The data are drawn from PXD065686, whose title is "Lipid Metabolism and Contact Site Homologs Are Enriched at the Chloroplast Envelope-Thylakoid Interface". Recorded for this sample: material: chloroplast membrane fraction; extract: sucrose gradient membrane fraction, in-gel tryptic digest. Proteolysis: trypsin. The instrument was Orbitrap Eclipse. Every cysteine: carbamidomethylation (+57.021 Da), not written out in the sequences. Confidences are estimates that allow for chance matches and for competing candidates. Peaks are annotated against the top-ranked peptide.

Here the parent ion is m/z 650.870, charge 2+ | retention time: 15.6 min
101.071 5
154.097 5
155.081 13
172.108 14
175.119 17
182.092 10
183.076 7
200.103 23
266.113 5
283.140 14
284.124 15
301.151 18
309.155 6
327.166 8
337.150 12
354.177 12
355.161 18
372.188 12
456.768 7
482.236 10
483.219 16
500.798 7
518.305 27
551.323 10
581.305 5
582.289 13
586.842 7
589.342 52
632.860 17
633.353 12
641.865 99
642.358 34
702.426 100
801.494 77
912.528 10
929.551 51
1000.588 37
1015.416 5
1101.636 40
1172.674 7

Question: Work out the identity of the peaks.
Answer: 175.119 y1 +R, 518.305 y4 +SQK, 589.342 y5 +A, 702.426 y6 +L, 801.494 y7 +V, 929.551 y8 +Q, 1000.588 y9 +A, 500.798 y9++, 1101.636 y10 +T, 551.323 y10++, 1172.674 y11 +A, 586.842 y11++, 200.103 b2 +QA, 301.151 b3 +T, 372.188 b4 +A, 912.528 y8-NH3, 456.768 y8-NH3++, 182.092 b2-H2O, 183.076 b2-NH3, 283.140 b3-H2O, 284.124 b3-NH3, 354.177 b4-H2O, 355.161 b4-NH3, 482.236 b5-H2O, 483.219 b5-NH3, 581.305 b6-H2O, 582.289 b6-NH3, 101.071 a1, 172.108 a2, 641.865 precursor-H2O++, 642.358 precursor-NH3++

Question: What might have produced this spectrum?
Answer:
1) QATAQVLASQKR (confident, 99%)

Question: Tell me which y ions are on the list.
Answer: y1, y4, y5, y6, y7, y8, y9, y10 and y11.